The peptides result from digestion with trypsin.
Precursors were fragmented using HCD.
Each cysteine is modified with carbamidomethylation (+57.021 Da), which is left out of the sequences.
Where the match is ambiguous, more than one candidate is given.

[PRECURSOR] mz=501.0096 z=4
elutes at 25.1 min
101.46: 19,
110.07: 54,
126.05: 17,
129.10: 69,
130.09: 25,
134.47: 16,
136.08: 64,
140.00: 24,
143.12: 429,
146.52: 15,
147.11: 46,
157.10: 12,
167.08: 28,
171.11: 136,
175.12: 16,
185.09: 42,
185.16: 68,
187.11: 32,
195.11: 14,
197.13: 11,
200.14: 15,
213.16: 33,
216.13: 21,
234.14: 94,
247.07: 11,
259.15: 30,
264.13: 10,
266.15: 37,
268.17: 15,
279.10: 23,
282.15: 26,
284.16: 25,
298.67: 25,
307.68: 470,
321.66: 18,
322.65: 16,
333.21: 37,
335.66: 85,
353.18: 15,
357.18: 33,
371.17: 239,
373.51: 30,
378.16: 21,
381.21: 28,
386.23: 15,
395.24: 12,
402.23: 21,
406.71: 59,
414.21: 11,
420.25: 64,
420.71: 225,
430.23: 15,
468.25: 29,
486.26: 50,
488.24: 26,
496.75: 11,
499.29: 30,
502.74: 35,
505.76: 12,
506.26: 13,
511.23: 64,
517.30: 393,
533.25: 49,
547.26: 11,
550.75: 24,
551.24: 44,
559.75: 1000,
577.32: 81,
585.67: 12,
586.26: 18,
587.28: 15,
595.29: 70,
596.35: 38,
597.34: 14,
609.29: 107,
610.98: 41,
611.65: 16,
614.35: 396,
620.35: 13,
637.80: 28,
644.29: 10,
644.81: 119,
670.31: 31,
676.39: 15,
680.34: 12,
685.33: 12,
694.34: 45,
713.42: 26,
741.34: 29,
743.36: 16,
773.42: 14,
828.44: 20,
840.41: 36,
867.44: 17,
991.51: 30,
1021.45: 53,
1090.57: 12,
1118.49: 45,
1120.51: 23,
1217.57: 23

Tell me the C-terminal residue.
Lysine [K].

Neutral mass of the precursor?
In daltons, 2000.009, from (m/z − 1.00728) × 4.

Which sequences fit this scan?
GLPPSNHHAVYDVPPSVSK (confidence 99%)

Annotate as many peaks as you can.
immonium H 110.07
y1-H2O 129.10
y1-NH3 130.09
immonium Y 136.08
a2 143.12
y1 147.11
internal-PS-CO 157.10
internal-PS-H2O 167.08
b2 171.11
internal-PS 185.09
internal-SV 187.11
internal-PP 195.11
internal-VP 197.13
y2-H2O 216.13
y2 234.14
y5²⁺ 259.15
internal-PPS-H2O 264.13
internal-PSV-H2O 266.15
b3 268.17
internal-YD 279.10
internal-PPS 282.15
internal-PSV 284.16
y6-H2O²⁺ 298.67
y6²⁺ 307.68
y3 333.21
internal-VYD 378.16
internal-VPPS 381.21
y4-H2O 402.23
y4 420.25
b8²⁺ 420.71
internal-PPSVS 468.25
p-NH3⁴⁺ 496.75
y5-H2O 499.29
b10²⁺ 505.76
b10²⁺ 13C 506.26
y5 517.30
internal-PPSNH 533.25
y17³⁺ 610.98
y6 614.35
internal-PSNHHA 644.29
b12²⁺ 644.81
internal-PPSNHH 670.31
b13²⁺ 694.34
y7 713.42
y8 828.44
b8 840.41
y16²⁺ 867.44
y9 991.51
y10 1090.57